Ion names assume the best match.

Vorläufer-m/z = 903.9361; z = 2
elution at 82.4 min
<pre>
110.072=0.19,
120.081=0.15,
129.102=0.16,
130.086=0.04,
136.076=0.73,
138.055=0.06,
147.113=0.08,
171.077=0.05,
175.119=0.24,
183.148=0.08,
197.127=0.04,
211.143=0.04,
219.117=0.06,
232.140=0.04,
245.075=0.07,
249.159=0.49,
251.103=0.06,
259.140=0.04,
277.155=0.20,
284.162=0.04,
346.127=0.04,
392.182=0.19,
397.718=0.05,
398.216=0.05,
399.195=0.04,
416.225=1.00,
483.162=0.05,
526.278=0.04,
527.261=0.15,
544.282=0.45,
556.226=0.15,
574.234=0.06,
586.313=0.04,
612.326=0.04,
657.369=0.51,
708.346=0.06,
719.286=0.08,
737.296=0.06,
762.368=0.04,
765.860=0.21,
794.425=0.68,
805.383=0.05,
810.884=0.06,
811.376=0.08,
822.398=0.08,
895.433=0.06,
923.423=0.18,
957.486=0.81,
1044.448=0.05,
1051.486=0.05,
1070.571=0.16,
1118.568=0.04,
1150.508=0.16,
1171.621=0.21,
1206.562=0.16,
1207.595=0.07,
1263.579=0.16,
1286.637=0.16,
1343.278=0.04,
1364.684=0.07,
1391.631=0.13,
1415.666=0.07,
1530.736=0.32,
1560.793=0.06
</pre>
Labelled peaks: 175.119 y1; 232.140 y2; 416.225 y4; 544.282 y5; 657.369 y6; 794.425 y7; 397.718 y7++; 957.486 y8; 1070.571 y9; 1171.621 y10; 586.313 y10++; 1286.637 y11; 1415.666 y12; 708.346 y12++; 1530.736 y13; 765.860 y13++; 822.398 y14++; 277.155 b2; 392.182 b3; 737.296 b6; 1150.508 b9; 1263.579 b10; 1391.631 b11; 398.216 y4-H2O; 399.195 y4-NH3; 526.278 y5-H2O; 527.261 y5-NH3; 259.140 b2-H2O; 719.286 b6-H2O; 249.159 a2; 895.433 precursor-NH3++; 245.075 int DE; 110.072 H immonium; 136.076 Y immonium
Candidate peptides:
1. YLDEDTIYHLQPSGR | almost certain
Mods: none
Theoretical neutral mass: 1805.8584 Da
Error: -0.4 ppm
Share of listed intensity explained: 79%
Cleavages seen: 13 of 14
Protein's organism: Homo sapiens
Measured neutral mass: 1805.858 Da
Order not shown by the fragments: P12-S13

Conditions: The biological source of the sample is Homo sapiens. Label-free proteomic comparison of the two craniopharyngioma subtypes, adamantinomatous (ACP) and papillary (PCP), using frozen tumor tissue. Six ACP and six PCP tumors were each analysed by single-run LC-MS/MS to find subtype-associated protein changes. Recorded for this sample: material: tumor tissue; clinical group: adamantinomatous craniopharyngioma. The digesting enzyme was trypsin. Recorded with HCD fragmentation (instrument: Q Exactive Plus).